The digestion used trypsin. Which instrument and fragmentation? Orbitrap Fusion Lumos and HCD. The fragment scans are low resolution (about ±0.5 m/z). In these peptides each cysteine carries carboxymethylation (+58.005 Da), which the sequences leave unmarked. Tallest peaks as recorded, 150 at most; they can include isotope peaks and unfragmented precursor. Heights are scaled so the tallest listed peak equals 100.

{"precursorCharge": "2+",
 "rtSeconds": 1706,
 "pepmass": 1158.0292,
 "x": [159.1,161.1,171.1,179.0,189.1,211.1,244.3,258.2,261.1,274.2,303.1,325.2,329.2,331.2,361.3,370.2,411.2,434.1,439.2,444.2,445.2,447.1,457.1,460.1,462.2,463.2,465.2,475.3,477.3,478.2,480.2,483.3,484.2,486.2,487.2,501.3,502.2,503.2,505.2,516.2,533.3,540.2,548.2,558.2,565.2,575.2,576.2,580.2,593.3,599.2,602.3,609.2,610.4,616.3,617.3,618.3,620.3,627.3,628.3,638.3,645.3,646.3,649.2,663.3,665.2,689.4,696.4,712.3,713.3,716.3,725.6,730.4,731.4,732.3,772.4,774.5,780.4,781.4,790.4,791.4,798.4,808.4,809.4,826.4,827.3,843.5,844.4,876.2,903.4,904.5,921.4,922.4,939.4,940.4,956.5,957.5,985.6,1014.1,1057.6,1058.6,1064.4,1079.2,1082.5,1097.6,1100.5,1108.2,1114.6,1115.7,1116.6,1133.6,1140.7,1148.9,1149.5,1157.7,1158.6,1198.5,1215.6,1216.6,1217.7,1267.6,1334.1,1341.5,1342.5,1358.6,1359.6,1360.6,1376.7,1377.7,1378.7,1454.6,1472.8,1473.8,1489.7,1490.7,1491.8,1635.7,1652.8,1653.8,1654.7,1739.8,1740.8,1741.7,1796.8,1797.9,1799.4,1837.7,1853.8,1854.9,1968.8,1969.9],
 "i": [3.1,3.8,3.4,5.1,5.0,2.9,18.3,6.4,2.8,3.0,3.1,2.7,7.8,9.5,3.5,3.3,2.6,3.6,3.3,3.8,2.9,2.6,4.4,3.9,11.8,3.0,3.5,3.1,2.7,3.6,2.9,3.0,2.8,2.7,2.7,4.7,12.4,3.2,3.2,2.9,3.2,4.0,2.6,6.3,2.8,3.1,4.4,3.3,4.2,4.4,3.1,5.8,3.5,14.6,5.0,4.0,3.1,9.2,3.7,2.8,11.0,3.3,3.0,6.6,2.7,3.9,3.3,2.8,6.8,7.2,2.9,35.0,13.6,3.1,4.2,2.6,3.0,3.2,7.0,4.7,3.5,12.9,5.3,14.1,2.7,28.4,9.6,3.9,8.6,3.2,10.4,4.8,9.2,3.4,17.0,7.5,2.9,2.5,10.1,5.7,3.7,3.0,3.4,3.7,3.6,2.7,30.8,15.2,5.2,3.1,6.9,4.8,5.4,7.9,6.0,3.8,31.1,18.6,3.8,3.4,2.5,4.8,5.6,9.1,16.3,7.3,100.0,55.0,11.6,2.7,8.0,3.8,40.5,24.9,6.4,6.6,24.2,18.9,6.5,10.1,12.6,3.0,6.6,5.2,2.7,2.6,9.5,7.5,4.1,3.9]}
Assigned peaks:
a_2: 161.1
b_2-H2O: 171.1
b_2: 189.1
y_2: 244.3
b_3-H2O: 258.2
b_4-H2O: 329.2
y_3: 331.2
a_5: 434.1
b_5-H2O: 444.2
b_5: 462.2
b_5+i: 463.2
b_6-H2O: 501.3
y_5: 502.2
y_5+i: 503.2
a_7: 548.2
b_7-H2O: 558.2
b_7: 576.2
y_6: 616.3
y_6+i: 617.3
b_8-H2O: 645.3
b_8-H2O+i: 646.3
b_8: 663.3
y_7-NH3: 713.3
y_7: 730.4
y_7+i: 731.4
a_9: 798.4
b_9-H2O: 808.4
b_9-H2O+i: 809.4
b_9 or y_8-NH3: 826.4
y_8: 843.5
y_8+i: 844.4
b_10-H2O: 921.4
b_10: 939.4
b_10+i: 940.4
y_9: 956.5
y_9+i: 957.5
y_10: 1057.6
y_10+i: 1058.6
b_11-H2O: 1082.5
y_11-NH3: 1097.6
b_11: 1100.5
y_11: 1114.6
y_11+i: 1115.7
y_12: 1215.6
y_12+i: 1216.6
b_14-H2O: 1341.5
y_13-H2O: 1358.6
b_14 or y_13-NH3: 1359.6
y_13: 1376.7
y_13+i: 1377.7
b_15-H2O: 1454.6
y_14-NH3 or b_15: 1472.8
y_14: 1489.7
y_14+i: 1490.7
y_15: 1652.8
y_15+i: 1653.8
y_16: 1739.8
y_16+i: 1740.8
y_18 or b_19-NH3: 1853.8
Sequences that fit:
1. TSSADGGSYICTGTLLNNGNSPK 99%
Molecular formula: C94H151N27O39S
Intensity explained: 68%
Bonds covered: 16 of 22
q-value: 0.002
Precursor neutral mass: 2314.044 Da
Cleavage: one end was not made by the enzyme
Residues whose order the peaks leave open: T1-S2, S3-D5, G19-N20, P22-K23